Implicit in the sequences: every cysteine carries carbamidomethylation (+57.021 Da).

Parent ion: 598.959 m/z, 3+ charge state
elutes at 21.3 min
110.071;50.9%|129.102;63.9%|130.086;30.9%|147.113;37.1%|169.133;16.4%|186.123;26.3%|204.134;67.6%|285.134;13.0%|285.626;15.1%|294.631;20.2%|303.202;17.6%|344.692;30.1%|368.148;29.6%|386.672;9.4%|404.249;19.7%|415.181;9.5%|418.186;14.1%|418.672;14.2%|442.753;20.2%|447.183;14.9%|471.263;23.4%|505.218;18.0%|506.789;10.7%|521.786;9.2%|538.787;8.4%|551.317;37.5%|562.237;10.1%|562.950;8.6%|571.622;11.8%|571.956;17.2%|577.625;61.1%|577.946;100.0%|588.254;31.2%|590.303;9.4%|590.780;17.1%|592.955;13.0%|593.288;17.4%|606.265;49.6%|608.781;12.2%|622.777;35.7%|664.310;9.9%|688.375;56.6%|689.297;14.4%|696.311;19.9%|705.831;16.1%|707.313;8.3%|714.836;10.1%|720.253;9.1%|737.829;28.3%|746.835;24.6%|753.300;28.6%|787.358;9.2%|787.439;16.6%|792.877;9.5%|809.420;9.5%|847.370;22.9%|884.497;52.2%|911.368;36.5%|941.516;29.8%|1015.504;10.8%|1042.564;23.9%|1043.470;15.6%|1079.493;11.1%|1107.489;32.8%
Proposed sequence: RTCSTM[Oxidation]TGPVHFTVGK (very strong)
Mods: oxidation on M6
Formula: C75H123N23O24S2
Bonds covered: 13 of 15
Protein match: Obscurin (OBSCN, Q5VST9)
Position in protein: 2440-2455
Measured neutral mass: 1793.855 Da
Residues whose order the peaks leave open: R1-C3
Fragment matches:
- 147.113: y1 +K
- 204.134: y2 +G
- 303.202: y3 +V
- 404.249: y4 +T
- 551.317: y5 +F
- 688.375: y6 +H
- 344.692: y6 2+
- 787.439: y7 +V
- 884.497: y8 +P
- 442.753: y8 2+
- 941.516: y9 +G
- 471.263: y9 2+
- 1042.564: y10 +T
- 521.786: y10 2+
- 418.186: b3 +RTC
- 505.218: b4 +S
- 606.265: b5 +T
- 753.300: b6 +M[Oxidation]
- 911.368: b8 +TG
- 1107.489: b10 +PV
- 622.777: b11 2+ +H
- 696.311: b12 2+ +F
- 746.835: b13 2+ +T
- 129.102: y1-H2O
- 130.086: y1-NH3
- 186.123: y2-H2O
- 588.254: b5-H2O
- 294.631: b5-H2O 2+
- 689.297: b6-CH4SO
- 368.148: b6-H2O 2+
- 418.672: b7-H2O 2+
- 847.370: b8-CH4SO
- 447.183: b8-H2O 2+
- 737.829: b13-H2O 2+
- 787.358: b14-H2O 2+
- 1079.493: a10
- 577.625: parent-CH4SO 3+
- 592.955: parent-H2O 3+
- 593.288: parent-NH3 3+
- 285.134: internal HF
- 110.071: imm(H)

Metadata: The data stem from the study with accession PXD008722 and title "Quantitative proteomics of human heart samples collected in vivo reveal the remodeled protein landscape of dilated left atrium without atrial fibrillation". Sampled organism(s): Homo sapiens. The sample: material: right atrium biopsy; clinical group: mitral valve regurgitation; fraction: 3. Digestion was done with trypsin. These are HCD spectra acquired on Q Exactive.